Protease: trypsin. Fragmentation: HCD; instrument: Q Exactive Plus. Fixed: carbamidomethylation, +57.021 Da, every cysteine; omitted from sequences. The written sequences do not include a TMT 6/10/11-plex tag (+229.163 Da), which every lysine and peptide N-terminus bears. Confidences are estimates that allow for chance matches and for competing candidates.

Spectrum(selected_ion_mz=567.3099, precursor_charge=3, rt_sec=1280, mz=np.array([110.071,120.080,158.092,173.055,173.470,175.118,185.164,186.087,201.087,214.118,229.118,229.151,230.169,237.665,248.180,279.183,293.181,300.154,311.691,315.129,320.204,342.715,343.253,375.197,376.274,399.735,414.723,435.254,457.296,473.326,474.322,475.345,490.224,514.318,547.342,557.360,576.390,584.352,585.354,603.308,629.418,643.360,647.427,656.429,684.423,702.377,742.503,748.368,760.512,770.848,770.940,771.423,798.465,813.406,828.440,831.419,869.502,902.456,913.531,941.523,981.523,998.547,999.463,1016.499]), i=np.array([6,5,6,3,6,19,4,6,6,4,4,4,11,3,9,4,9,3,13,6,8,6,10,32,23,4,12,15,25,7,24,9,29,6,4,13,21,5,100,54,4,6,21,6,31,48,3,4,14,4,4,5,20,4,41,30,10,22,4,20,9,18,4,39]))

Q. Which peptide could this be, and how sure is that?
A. LNQVNAEVIDAER (near certain)

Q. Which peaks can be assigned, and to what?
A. 585.35 b3 | 603.31 y5 | 702.38 y6 | 1016.50 y9 | 375.20 y3 | 684.42 b4 | 831.42 y7 | 490.22 y4 | 457.30 b2 | 902.46 y8 | 798.47 b5 | 175.12 y1 | 998.55 b7 | 557.36 a3 | 230.17 cleaved tag | 869.50 b6 | 343.25 b1 | 981.52 b7-NH3 | 315.13 int(NAE) | 158.09 y1-NH3 | 201.09 int(AE) | 656.43 a4 | 186.09 int(NA) | 999.46 y9-NH3 | 813.41 y7-H2O | 214.12 int(VN) | 229.12 int(EV) | 300.15 int(AEV)